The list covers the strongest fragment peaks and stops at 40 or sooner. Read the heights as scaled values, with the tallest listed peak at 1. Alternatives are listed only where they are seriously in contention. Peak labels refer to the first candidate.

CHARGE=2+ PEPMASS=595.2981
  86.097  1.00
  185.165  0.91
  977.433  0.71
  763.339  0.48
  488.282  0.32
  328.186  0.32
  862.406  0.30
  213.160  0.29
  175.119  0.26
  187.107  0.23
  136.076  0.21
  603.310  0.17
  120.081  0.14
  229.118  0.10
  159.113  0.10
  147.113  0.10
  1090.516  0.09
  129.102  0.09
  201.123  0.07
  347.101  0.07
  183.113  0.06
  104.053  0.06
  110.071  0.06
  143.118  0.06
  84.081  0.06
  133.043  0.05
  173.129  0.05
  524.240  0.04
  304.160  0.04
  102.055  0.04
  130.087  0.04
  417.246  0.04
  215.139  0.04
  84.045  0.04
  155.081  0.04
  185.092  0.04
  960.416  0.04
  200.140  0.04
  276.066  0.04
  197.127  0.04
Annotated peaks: 175.119 y1; 304.160 y2; 417.246 y3; 488.282 y4; 603.310 y5; 763.339 y6; 862.406 y7; 977.433 y8; 1090.516 y9; 213.160 b2; 328.186 b3; 960.416 y8-NH3; 185.165 a2; 201.123 int(LD-CO); 229.118 int(LD); 276.066 int(C(+57.02)D); 347.101 int(C(+57.02)DA); 84.045 immonium E-H2O; 86.097 immonium L/I; 102.055 immonium E; 133.043 immonium C(cam)
Proposed peptide: VLDVC(+57.02)DALER, very strong, 99%
Molecular formula: C49H84N14O18S
Precursor mass error: +0.6 ppm
Matched intensity: 78%
Backbone bonds with an ion: 9 of 9
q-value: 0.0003
Measured neutral mass: 1188.582 Da
Order taken from the database: none

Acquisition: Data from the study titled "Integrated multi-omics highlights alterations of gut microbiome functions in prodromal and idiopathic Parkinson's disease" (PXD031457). Sample details: organism: human gut metagenome; material: feces. The digestion used trypsin. Spectrometer: Q Exactive HF.